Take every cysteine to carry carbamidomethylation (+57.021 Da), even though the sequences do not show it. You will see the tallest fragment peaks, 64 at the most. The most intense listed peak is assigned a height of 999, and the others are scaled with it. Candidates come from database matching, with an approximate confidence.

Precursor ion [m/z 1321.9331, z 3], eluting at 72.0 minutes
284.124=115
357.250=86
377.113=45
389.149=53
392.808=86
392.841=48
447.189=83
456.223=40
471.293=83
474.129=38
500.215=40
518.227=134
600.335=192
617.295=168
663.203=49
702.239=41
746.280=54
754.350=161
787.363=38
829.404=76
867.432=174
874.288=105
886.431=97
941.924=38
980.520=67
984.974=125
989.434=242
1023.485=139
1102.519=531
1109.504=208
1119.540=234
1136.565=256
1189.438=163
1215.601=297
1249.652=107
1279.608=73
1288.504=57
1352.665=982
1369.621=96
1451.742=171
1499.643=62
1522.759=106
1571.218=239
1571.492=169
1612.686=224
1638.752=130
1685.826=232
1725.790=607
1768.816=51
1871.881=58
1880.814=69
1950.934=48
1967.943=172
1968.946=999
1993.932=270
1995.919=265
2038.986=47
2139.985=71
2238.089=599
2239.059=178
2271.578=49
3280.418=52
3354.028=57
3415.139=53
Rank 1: IDCTDNGDGSATVAYWPTAPGEYAVHILCNDENIPK, 90%
PTMs: only the fixed ones; Chemical formula: C171H255N45O60S2; Calculated mass: 3962.7727 Da; Precursor mass error: +1.2 ppm; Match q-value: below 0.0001; Neutral mass: 3962.777 Da
Peak labels: y17 1968.946, y11 1352.665, y20 2238.089, y9 1102.519, y10 1215.601, y8 989.434, y20++ 1119.540, y14 1685.826, y5 600.335, y12 1451.742, int PGEYAV 617.295, b12-H2O 1189.438, int PGEYA 518.227, y17++ 984.974, int PGE 284.124, y13 1522.759, b8-NH3 874.288, y3 357.250, int PGEY 447.189, y4 471.293, y7 829.404, y16 1871.881, b13-H2O 1288.504, b3 389.149, y17-H2O 1950.934, int DCT 377.113, b6-NH3 702.239, int WPTA 456.223

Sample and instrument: This sample is of Schistosoma mansoni origin. Sample details: material: esophageal fragment; time: adult, 45 days after mouse infection. The proteins were cleaved with trypsin.